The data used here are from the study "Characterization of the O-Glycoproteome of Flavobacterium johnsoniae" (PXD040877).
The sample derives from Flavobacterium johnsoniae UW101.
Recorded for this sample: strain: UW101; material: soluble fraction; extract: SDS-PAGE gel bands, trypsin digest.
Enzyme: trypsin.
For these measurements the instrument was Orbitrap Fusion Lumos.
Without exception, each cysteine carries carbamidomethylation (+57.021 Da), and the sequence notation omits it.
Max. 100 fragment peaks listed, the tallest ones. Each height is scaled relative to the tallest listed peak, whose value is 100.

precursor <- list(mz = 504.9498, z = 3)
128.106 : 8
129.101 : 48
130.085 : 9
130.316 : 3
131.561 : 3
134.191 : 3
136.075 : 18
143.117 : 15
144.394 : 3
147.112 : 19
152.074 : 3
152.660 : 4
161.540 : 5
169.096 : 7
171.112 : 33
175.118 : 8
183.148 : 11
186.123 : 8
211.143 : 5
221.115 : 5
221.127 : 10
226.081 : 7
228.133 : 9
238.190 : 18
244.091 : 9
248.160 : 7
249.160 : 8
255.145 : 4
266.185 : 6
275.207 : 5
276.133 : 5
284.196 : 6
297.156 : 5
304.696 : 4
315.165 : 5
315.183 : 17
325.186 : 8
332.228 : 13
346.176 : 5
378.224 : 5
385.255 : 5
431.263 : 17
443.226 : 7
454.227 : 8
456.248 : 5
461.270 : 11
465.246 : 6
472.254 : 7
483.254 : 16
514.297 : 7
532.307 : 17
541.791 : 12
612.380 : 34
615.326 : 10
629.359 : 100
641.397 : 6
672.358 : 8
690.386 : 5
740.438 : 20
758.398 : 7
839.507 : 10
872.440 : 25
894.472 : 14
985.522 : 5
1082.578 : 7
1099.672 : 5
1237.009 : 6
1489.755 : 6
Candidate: (+42.01)-IKFPINEPAEGKK
Estimated confidence: 90%
Modifications: acetylation on the N-terminus; Elemental formula: C70H113N17O20; Bond coverage: 11 of 12; Protein: 4-hydroxyphenylpyruvate dioxygenase (Fjoh_0729, A5FM06); Taxon: Flavobacterium johnsoniae
Interpreted peaks:
m/z 128.106: a1
m/z 129.101: y1-H2O
m/z 130.085: y1-NH3
m/z 147.112: y1
m/z 169.096: PA internal
m/z 183.148: PI-CO internal
m/z 186.123: GK internal
m/z 211.143: PI internal
m/z 226.081: NE-H2O internal
m/z 228.133: IN internal
m/z 244.091: NE internal
m/z 266.185: b2-H2O
m/z 275.207: y2
m/z 284.196: b2
m/z 297.156: EGK-H2O internal
m/z 315.165: EGK internal
m/z 315.183: y6 2+
m/z 325.186: PIN internal
m/z 332.228: y3
m/z 378.224: b6 2+
m/z 431.263: b3
m/z 454.227: PINE internal
m/z 461.270: y4
m/z 472.254: FPIN internal
m/z 483.254: PAEGK internal
m/z 514.297: y5-H2O
m/z 532.307: y5
m/z 541.791: y10 2+
m/z 615.326: y11 2+
m/z 629.359: y6
m/z 641.397: b5
m/z 758.398: y7
m/z 872.440: y8
m/z 985.522: y9
m/z 1082.578: y10